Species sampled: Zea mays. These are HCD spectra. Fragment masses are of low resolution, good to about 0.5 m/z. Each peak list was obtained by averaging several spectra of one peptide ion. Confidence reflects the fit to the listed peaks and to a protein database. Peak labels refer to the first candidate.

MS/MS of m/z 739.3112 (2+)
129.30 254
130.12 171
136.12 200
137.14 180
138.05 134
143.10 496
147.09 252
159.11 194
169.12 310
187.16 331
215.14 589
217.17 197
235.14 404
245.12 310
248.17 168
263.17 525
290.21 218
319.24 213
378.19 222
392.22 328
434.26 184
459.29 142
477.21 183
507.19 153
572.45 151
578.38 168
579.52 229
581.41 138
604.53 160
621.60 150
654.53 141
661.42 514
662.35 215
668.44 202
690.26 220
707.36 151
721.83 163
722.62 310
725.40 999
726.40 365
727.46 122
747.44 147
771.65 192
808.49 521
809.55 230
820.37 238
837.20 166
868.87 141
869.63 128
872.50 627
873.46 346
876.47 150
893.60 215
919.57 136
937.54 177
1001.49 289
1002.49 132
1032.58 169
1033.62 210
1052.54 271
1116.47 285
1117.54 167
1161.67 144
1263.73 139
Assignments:
y1	147.09
a2	187.16
b2	215.14
y2	248.17
y3	319.24
y4	434.26
b4-H2O	459.29
b4	477.21
a5	578.38
y5	581.41
y6	668.44
y7-H2O	707.36
y7	725.40
y7 iso1	726.40
y8	872.50
y8 iso1	873.46
y9	1001.49
y9 iso1	1002.49
y10	1116.47
y10 iso1	1117.54
Peptide: VDFDEFGSM[Oxidation]DATK
Estimated probability: 0.99
Formula: C63H92N14O25S | Calculated monoisotopic mass: 1476.6079 Da | Cleavages seen: 11 of 12